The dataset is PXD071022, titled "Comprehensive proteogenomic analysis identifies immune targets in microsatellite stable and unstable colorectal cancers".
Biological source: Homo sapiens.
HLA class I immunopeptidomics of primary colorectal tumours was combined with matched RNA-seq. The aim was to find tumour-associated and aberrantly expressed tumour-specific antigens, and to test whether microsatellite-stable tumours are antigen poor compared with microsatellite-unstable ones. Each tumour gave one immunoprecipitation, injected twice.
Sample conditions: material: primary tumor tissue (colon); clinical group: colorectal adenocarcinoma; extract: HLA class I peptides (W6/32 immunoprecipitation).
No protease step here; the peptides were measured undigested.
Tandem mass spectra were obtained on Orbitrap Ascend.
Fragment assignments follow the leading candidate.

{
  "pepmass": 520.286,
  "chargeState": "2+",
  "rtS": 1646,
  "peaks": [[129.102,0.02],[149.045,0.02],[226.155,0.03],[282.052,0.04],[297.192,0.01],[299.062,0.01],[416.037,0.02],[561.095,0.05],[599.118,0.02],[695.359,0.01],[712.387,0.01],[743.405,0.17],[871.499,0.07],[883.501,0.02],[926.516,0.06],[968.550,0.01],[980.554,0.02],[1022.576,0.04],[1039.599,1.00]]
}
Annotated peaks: none
Peptide call: PNQARAQAAL
Confidence in the match: 0.60